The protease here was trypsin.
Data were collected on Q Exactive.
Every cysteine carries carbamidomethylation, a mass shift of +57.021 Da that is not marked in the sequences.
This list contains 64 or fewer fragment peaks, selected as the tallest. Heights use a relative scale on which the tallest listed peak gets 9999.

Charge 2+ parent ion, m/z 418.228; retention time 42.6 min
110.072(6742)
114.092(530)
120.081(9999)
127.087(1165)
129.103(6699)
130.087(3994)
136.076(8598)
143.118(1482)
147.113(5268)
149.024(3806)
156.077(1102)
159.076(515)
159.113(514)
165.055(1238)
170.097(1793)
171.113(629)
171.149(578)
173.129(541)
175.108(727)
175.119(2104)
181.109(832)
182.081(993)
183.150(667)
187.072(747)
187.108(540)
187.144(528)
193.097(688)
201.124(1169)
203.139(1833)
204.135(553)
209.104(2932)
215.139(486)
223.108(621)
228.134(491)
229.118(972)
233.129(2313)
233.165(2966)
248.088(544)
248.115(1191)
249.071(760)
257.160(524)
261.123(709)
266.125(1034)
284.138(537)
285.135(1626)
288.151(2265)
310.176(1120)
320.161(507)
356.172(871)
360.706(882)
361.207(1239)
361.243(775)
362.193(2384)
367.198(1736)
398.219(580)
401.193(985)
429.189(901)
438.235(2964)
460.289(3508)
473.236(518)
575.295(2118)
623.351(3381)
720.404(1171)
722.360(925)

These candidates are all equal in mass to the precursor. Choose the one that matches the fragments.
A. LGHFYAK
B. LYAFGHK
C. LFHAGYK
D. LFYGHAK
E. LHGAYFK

Which one? C, LFHAGYK.

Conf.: 0.99
Ion assignments: 147.113 y_1+ +K | 310.176 y_2+ +Y | 367.198 y_3+ +G | 438.235 y_4+ +A | 575.295 y_5+ +H | 288.151 y_5++ | 722.360 y_6+ +F | 398.219 b_3+ +LFH | 129.103 y_1-H2O+ | 130.087 y_1-NH3+ | 233.165 a_2+ | 181.109 int HA-CO | 209.104 int HA | 266.125 int HAG | 285.135 int FH | 356.172 int FHA | 429.189 int HAGY | 110.072 immonium H | 120.081 immonium F | 136.076 immonium Y